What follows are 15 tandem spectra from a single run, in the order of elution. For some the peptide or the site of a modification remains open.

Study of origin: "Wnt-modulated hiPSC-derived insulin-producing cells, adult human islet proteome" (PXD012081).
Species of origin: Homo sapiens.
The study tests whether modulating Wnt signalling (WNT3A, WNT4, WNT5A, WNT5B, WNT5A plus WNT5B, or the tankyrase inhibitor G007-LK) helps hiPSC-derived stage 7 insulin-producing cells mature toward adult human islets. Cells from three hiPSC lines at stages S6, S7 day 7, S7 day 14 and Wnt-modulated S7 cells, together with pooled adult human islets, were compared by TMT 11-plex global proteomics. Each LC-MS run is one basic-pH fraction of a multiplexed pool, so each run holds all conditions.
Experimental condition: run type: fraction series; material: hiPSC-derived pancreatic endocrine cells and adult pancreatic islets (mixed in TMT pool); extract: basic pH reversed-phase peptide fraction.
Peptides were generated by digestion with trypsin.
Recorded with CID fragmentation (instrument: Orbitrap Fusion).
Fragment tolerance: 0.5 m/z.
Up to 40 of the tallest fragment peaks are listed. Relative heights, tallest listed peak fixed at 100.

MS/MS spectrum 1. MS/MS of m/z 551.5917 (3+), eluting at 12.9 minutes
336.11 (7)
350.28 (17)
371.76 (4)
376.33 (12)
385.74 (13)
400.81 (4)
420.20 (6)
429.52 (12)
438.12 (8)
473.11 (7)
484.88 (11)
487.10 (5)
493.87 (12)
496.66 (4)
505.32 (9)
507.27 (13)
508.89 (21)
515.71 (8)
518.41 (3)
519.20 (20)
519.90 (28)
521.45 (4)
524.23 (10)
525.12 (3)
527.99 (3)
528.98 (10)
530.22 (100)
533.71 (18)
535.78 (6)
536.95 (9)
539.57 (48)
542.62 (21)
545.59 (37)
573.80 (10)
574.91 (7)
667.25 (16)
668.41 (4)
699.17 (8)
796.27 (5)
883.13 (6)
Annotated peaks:
y1 +K[TMT6plex] 376.33
y2 +M 507.27
y3 +C[Carbamidomethyl] 667.25
y4 +E 796.27
b2 +[TMT6plex]-C[Carbamidomethyl]N[Deamidated] 505.32
b4 +GH 699.17
b4++ 350.28
b5++ +A 385.74
b6++ +S 429.52
b7++ +E 493.87
b8++ +C[Carbamidomethyl] 573.80
b2-H2O 487.10
b7-H2O++ 484.88
parent-H2O+++ 545.59
y3 M+1 668.41
Interpretation: [TMT6plex]-C[Carbamidomethyl]N[Deamidated]GHASEC[Carbamidomethyl]MK[TMT6plex], probability 98%
Mass error: +0.6 ppm | Residues the ladder does not order: C1-N2, G3-H4

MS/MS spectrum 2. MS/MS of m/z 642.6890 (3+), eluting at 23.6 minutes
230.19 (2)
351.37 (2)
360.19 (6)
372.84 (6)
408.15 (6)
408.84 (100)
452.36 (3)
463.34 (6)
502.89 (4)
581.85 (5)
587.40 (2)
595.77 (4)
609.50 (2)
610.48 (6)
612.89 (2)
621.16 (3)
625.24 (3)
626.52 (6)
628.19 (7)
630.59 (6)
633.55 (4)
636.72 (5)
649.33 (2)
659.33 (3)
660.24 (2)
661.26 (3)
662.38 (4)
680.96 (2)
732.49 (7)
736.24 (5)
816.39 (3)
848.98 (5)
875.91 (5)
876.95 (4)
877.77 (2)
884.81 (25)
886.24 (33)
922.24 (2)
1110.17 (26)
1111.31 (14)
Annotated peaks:
y2 +SK[TMT6plex] 463.34
y4 +GE 649.33
y5 +S 736.24
y6 +W 922.24
y8 +ST 1110.17
b4 816.39
b4++ 408.84
b6++ +ST 502.89
b7++ +W 595.77
b10++ +SGE 732.49
b5-NH3 886.24
parent-H2O+++ 636.72
y8 M+1 1111.31
Interpretation: [TMT6plex]-GGK[TMT6plex]N[Deamidated]STWSGESK[TMT6plex], probability 98%
Mass error: -0.6 ppm | Residues the ladder does not order: G1-N4, S5-T6, G9-E10, S11-K12

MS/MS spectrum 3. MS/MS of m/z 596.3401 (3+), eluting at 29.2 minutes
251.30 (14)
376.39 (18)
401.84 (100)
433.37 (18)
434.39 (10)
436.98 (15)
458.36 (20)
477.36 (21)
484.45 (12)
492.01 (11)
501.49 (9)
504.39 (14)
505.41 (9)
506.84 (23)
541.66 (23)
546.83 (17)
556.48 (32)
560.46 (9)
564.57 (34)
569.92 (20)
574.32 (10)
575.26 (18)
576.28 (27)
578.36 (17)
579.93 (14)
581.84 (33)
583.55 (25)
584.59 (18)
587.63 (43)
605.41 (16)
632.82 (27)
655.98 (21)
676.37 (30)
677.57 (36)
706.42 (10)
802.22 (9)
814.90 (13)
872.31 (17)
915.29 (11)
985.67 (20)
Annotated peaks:
y1 +K[TMT6plex] 376.39
y2 +T 477.36
y3 +Q 605.41
y4 +A 676.37
y6++ +PV 436.98
y7 +I 985.67
b2++ +[TMT6plex]-RN[Deamidated] 251.30
b5++ +GED 401.84
b6++ +I 458.36
b7++ +P 506.84
b8++ +V 556.48
b10++ +AQ 655.98
b11++ +T 706.42
Interpretation: [TMT6plex]-RN[Deamidated]GEDIPVAQTK[TMT6plex], probability 98%
Mass error: -0.3 ppm | Residues the ladder does not order: R1-N2, G3-D5

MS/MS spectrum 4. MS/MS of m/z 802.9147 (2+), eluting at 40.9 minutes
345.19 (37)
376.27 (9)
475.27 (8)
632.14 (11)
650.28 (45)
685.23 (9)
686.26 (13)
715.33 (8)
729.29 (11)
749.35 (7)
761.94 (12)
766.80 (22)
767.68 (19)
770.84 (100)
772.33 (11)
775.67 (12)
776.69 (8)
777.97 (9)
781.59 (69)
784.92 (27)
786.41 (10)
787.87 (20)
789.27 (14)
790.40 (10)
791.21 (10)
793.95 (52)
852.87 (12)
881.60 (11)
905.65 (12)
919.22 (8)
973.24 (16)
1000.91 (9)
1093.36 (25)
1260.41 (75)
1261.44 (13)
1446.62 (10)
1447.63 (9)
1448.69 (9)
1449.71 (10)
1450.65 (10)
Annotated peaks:
y1 +K[TMT6plex] 376.27
y3 +YF 686.26
y6 +GTE 973.24
y9 +SAE 1260.41
b1 +[TMT6plex]-N[Deamidated] 345.19
b4 +SAE 632.14
b7 +GTE 919.22
b6-H2O 772.33
a3 475.27
parent-H2O++ 793.95
y9 M+1 1261.44
Interpretation: [TMT6plex]-N[Deamidated]SAEGTEYFK[TMT6plex], probability 95%
Mass error: +0.8 ppm | Residues the ladder does not order: S2-E4, G5-E7, Y8-F9

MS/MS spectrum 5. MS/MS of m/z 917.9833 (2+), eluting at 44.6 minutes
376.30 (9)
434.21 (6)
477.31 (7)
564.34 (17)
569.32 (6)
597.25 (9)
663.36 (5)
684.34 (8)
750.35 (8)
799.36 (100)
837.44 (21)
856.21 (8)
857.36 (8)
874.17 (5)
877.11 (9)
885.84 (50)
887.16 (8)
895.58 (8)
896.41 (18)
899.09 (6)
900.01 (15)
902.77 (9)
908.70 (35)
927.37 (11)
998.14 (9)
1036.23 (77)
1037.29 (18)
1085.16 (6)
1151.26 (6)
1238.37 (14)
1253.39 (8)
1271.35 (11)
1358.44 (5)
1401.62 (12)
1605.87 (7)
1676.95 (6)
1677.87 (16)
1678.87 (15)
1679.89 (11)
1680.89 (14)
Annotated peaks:
y1 +K[TMT6plex] 376.30
y2 +T 477.31
y3 +S 564.34
y4 +V 663.36
y5 +S 750.35
y6 +S 837.44
y9 +GAA 1036.23
y11 +SN[Deamidated] 1238.37
y12 +Y 1401.62
b2 +[TMT6plex]-GF 434.21
b3 +Y 597.25
b4 +S 684.34
b5 +N[Deamidated] 799.36
b6 +G 856.21
b7 +A 927.37
b11 1271.35
b12 +S 1358.44
b11-H2O 1253.39
a3 569.32
y9 M+1 1037.29
Interpretation: [TMT6plex]-GFYSN[Deamidated]GAASSVSTK[TMT6plex], probability 99%
Mass error: +0.3 ppm | Residues the ladder does not order: G1-F2

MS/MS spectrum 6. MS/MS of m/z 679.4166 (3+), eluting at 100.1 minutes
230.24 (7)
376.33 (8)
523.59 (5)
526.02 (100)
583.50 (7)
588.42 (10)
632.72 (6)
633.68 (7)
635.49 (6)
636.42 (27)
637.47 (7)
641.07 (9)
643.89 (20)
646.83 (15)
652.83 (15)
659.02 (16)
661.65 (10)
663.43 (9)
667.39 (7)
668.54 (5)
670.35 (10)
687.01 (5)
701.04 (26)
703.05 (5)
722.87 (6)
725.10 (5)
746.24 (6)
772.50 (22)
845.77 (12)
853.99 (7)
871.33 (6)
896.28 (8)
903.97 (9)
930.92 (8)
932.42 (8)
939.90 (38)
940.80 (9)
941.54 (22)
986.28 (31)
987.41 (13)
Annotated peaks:
y1 +K[TMT6plex] 376.33
y3 +PY 636.42
y5++ +GK[TMT6plex] 526.02
y6++ +N[Deamidated] 583.50
y9++ +AIV 725.10
b4 588.42
b6 +AI 772.50
b10++ 701.04
y3 M+1 637.47
Interpretation: [TMT6plex]-SALSAIVN[Deamidated]GK[TMT6plex]PYK[TMT6plex], probability 99%
Mass error: -0.3 ppm | Residues the ladder does not order: S1-S4, A5-I6, G9-K10, P11-Y12

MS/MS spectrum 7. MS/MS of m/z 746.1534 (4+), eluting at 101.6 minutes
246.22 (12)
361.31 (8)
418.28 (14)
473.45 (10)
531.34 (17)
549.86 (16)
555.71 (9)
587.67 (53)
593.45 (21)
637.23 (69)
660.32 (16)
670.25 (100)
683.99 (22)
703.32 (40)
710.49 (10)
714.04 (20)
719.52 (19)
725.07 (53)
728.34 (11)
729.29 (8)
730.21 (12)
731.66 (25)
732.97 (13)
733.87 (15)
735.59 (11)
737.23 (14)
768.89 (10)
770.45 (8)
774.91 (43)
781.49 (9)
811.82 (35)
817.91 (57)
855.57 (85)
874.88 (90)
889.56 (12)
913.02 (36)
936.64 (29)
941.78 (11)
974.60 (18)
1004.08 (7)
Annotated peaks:
y2 +AR 246.22
y3 +D 361.31
y4 +G 418.28
y5 +I 531.34
y6 +E 660.32
y9 +VQS 974.60
b13++ 889.56
b13+++ 593.45
b14+++ +M 637.23
b15++ +V 1004.08
b15+++ 670.25
b18+++ +VQS 774.91
b19+++ +E 817.91
b21+++ +IG 874.88
b22+++ +D 913.02
b12+++ or b6++ 555.71
y13++ or b16+++ 703.32
b4-H2O or b20+++ 855.57
Interpretation: [TMT6plex]-K[TMT6plex]N[Deamidated]GNHVANSPVSIMVVQSEIGDAR, probability 35%; or [TMT6plex]-K[TMT6plex]NGNHVAN[Deamidated]SPVSIMVVQSEIGDAR, probability 10%; or [TMT6plex]-K[TMT6plex]NGN[Deamidated]HVANSPVSIMVVQSEIGDAR, probability 5%; or something unlisted, probability 50%
Too few site-determining ions to place the modification firmly.

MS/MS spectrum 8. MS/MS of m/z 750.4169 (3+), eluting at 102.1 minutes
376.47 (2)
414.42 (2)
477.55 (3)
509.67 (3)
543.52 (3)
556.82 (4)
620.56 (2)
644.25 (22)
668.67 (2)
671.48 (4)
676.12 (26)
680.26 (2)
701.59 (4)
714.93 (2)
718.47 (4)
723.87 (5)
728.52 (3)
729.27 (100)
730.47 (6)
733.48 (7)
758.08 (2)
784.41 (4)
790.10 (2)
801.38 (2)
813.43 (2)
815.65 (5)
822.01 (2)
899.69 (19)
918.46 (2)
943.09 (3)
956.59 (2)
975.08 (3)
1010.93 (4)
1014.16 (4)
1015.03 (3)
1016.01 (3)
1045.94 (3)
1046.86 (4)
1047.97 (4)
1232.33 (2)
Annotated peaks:
y1 +K[TMT6plex] 376.47
y3 +PM[Oxidation] 620.56
y10++ 676.12
y11++ +N[Deamidated] 733.48
y15++ 975.08
b2 +[TMT6plex]-AL 414.42
b4 +EQ 671.48
b5 +L 784.41
b6 +N[Deamidated] 899.69
b7 +G 956.59
b12-H2O++ 728.52
Interpretation: [TMT6plex]-ALEQLN[Deamidated]GFELAGRPM[Oxidation]K[TMT6plex], probability 80%; or [TMT6plex]-ALEQLN[Deamidated]GFELAGRP[Oxidation]MK[TMT6plex], probability 15%
Too few site-determining ions to place the modification firmly.

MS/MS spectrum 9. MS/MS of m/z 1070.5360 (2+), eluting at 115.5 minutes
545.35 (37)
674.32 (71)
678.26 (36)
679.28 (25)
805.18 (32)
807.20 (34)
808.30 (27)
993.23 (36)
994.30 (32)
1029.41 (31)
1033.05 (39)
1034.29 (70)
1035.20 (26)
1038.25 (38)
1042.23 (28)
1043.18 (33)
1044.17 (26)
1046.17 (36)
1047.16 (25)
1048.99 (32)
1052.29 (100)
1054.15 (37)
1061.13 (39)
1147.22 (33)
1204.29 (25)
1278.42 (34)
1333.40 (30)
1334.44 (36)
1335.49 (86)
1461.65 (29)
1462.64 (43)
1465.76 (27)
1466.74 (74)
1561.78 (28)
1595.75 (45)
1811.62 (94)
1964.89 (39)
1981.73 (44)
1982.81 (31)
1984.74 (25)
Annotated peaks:
y6 678.26
y7 +E 807.20
y9 +GE 993.23
y12 +GN[Deamidated]L 1278.42
y13 +G 1335.49
y14 +M 1466.74
y15 +E 1595.75
y17 +SE 1811.62
b3 +[TMT6plex]-VSE 545.35
b4 +E 674.32
b5 +M 805.18
b8 +GGN[Deamidated] 1034.29
b9 +L 1147.22
b10 +G 1204.29
b11 +E 1333.40
b12 +E 1462.64
b13 +V 1561.78
parent-H2O++ 1061.13
b8 M+1 1035.20
Interpretation: [TMT6plex]-VSEEMGGN[Deamidated]LGEEVGYAIR, probability 90%
Mass error: +10.2 ppm | Residues the ladder does not order: S2-E3, G7-N8, G14-R18

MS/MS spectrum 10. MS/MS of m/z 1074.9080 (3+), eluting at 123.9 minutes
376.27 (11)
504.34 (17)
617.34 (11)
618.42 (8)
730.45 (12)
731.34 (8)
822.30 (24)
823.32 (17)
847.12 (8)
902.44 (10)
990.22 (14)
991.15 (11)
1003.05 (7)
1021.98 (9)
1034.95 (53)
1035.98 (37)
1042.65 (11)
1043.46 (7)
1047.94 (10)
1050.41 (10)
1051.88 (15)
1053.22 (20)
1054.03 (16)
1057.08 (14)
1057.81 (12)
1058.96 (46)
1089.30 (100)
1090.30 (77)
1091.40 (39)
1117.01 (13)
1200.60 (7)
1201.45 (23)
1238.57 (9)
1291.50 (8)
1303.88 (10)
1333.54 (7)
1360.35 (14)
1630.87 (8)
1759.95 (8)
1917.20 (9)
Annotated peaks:
y1 +K[TMT6plex] 376.27
y2 +Q 504.34
y3 +L 617.34
y4 +L 730.45
y6 +TA 902.44
y9 +C[Carbamidomethyl]TQ 1291.50
y18++ 1117.01
y20++ +PA 1200.60
y23++ +PPA 1333.54
b7 822.30
b10 +PAV 1089.30
b10 M+1 1090.30
Interpretation: [TMT6plex]-AAQGPPAPAVPPNTDVM[Oxidation]AC[Carbamidomethyl]TQTALLQK[TMT6plex] as its M+1 isotope, probability 55%; or [TMT6plex]-AAQGPPAPAVPPN[Deamidated]TDVM[Oxidation]AC[Carbamidomethyl]TQTALLQK[TMT6plex], probability 10%; or [TMT6plex]-AAQGPPAPAVPP[Oxidation]NTDVMAC[Carbamidomethyl]TQTALLQK[TMT6plex] as its M+1 isotope, probability 10%; or [TMT6plex]-AAQGPPAPAVP[Oxidation]PNTDVMAC[Carbamidomethyl]TQTALLQK[TMT6plex] as its M+1 isotope, probability 10%; or something unlisted, probability 15%

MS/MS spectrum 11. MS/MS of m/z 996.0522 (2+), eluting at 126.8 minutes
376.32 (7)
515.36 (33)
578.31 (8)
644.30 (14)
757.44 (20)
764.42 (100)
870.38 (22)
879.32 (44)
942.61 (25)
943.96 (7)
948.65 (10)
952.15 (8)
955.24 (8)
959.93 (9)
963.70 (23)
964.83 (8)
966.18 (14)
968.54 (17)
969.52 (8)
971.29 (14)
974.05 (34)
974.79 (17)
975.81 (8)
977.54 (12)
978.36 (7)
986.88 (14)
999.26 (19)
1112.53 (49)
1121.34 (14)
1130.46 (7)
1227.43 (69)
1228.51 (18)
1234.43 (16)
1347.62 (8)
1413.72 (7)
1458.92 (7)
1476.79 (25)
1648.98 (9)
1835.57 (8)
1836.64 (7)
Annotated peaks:
y1 +K[TMT6plex] 376.32
y3 +TT 578.31
y5 +GE 764.42
y6 +N[Deamidated] 879.32
y8 +EI 1121.34
y9 +L 1234.43
y10 +I 1347.62
y11 +E 1476.79
y13 +GD 1648.98
b3 +[TMT6plex]-IGD 515.36
b4 +E 644.30
b5 +I 757.44
b6 +L 870.38
b7 +E 999.26
b8 +I 1112.53
b9 +N[Deamidated] 1227.43
b11 +GE 1413.72
y11-H2O 1458.92
parent-H2O++ 986.88
b9 M+1 1228.51
Interpretation: [TMT6plex]-IGDEILEIN[Deamidated]GETTK[TMT6plex], probability 99%
Mass error: +1.1 ppm | Residues the ladder does not order: G2-D3, G10-E11

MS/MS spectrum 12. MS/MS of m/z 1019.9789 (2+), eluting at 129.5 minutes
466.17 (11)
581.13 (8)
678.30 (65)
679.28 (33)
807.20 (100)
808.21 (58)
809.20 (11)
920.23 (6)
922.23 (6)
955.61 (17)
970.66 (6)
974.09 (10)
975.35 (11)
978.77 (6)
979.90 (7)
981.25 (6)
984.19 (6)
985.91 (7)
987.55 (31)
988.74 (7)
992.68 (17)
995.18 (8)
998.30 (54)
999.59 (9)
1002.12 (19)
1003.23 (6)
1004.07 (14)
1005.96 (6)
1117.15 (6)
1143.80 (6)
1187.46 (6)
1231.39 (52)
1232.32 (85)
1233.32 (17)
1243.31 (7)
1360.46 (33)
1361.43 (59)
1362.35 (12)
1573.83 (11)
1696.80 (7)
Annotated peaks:
y3 +MC[Carbamidomethyl]R 466.17
y4 +D 581.13
y6 +PE 807.20
y7 +D 922.23
y11 1360.46
b4 678.30
b9 1231.39
b4 M+1 679.28
y6 M+1 808.21
Interpretation: [TMT6plex]-LGYDPVELDPEDMC[Carbamidomethyl]R as its M+1 isotope, probability 80%; or something unlisted, probability 20%

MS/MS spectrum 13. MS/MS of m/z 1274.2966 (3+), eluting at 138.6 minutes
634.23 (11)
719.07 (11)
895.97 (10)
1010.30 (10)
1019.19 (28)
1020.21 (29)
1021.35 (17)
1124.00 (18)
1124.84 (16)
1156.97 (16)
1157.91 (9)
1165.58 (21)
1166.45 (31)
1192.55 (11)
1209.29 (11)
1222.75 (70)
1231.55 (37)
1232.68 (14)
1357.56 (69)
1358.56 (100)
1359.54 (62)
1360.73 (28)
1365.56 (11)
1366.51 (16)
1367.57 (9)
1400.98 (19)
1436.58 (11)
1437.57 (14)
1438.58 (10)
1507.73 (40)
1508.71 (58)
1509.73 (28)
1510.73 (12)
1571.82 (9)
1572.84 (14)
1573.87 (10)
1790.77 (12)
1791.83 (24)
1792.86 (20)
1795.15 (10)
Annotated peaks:
y10 1019.19
y13 +PLQ 1357.56
y15 +TL 1571.82
b8 1209.29
b9++ +G 634.23
b10 +V 1365.56
b11 +A 1436.58
b11++ 719.07
b12 +A 1507.73
b15 +PAD 1790.77
b15++ 895.97
b19++ 1124.00
b21++ +TL 1231.55
b8-NH3 1192.55
b20-H2O++ 1165.58
Interpretation: [TMT6plex]-HQQEQEAEGVAAPADPEMVTLPLQPSSTMGQVGR as its M+3 isotope, probability 65%; or [TMT6plex]-HQQEQEAEGVAAPADPEMVTLPLQ[Deamidated]PSSTMGQVGR as its M+2 isotope, probability 5%; or something unlisted, probability 30%
The extra dalton could be deamidation or an isotope peak.

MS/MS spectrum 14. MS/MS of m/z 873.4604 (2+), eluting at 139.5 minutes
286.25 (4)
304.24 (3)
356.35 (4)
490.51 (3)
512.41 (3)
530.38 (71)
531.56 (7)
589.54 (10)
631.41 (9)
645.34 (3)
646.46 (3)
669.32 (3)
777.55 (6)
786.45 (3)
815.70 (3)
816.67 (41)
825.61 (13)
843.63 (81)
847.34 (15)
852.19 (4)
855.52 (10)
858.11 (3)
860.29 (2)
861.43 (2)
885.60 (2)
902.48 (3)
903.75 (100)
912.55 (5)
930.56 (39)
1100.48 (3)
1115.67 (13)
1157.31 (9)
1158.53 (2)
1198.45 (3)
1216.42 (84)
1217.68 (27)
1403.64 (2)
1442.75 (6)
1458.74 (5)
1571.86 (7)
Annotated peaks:
y5 631.41
b8 1115.67
b11 +IN[Deamidated]D 1458.74
b12 +L 1571.86
Interpretation: [TMT6plex]-DTEGLIQEIN[Deamidated]DLR, probability 30%; or something unlisted, probability 70%

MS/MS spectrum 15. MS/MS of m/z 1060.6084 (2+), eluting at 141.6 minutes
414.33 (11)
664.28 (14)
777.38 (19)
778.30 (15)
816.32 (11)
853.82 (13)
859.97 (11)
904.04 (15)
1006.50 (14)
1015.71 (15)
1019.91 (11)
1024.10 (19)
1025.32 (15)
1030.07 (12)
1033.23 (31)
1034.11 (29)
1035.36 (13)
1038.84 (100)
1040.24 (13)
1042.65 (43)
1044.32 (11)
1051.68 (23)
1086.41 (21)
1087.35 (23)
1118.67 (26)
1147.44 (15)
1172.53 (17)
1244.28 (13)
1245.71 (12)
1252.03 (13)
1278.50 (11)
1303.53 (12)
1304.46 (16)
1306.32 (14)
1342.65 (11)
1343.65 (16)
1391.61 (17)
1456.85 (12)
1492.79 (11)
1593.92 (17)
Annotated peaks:
y3 +QC[Carbamidomethyl]K[TMT6plex] 664.28
y4 +I 777.38
y7 +PLV 1086.41
y9 +GC[Carbamidomethyl] 1303.53
b2 +[TMT6plex]-LA 414.33
b6 816.32
b8 +GC[Carbamidomethyl] 1033.23
b11 +PLV 1342.65
Interpretation: [TMT6plex]-LALTTSGC[Carbamidomethyl]PLVIQC[Carbamidomethyl]K[TMT6plex] as its M+1 isotope, probability 60%; or something unlisted, probability 40%